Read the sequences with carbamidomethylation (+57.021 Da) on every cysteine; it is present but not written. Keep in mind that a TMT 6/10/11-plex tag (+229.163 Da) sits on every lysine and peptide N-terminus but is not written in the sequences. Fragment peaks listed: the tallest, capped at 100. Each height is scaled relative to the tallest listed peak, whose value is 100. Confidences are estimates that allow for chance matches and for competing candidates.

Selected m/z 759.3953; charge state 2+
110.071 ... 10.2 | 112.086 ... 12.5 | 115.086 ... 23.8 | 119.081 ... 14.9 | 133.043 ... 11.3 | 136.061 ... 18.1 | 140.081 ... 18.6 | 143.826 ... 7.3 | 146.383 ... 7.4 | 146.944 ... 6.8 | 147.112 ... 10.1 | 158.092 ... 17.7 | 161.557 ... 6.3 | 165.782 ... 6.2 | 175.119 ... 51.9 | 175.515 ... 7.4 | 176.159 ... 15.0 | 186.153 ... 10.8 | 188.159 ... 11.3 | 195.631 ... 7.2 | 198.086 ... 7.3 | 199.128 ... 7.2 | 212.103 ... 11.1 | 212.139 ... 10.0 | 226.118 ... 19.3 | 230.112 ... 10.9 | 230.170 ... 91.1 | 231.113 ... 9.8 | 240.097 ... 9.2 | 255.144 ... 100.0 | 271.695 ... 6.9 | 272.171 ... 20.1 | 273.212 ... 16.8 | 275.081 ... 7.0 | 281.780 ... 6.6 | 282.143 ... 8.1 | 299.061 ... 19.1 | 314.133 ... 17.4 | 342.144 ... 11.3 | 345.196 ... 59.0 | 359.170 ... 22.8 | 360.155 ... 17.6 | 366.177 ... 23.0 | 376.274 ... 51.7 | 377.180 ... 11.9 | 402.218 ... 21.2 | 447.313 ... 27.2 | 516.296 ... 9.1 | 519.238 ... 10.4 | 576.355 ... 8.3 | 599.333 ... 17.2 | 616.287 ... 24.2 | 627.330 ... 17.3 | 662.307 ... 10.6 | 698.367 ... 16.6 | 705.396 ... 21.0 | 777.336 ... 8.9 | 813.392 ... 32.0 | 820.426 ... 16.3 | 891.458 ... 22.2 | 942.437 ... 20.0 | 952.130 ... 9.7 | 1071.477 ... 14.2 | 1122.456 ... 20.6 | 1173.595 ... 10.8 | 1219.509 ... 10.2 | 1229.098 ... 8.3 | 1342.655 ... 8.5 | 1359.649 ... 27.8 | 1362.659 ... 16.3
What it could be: {"DGPQADEEAK": 0.99}
Chemical formula: C58[13C]8H106N14[15N]2O24; Theoretical neutral mass: 1516.7775 Da; Intensity explained: 35%; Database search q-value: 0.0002; Neutral mass: 1516.776 Da; Residues whose order the peaks leave open: P3-Q4
Assignments: 230.170 (whole tag) | 345.196 (b1) | 376.274 (y1) | 402.218 (b2) | 447.313 (y2) | 576.355 (y3) | 599.333 (a4) | 627.330 (b4) | 698.367 (b5) | 705.396 (y4) | 813.392 (b6) | 820.426 (y5) | 891.458 (y6) | 942.437 (b7) | 1071.477 (b8) | 1173.595 (y9)

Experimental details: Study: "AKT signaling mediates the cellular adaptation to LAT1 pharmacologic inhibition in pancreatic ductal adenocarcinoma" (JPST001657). The origin of the sample is Homo sapiens. Conditions of this sample: strain: MIA PaCa-2; material: cells. The digesting enzyme was trypsin. Instrument for these spectra: Q Exactive.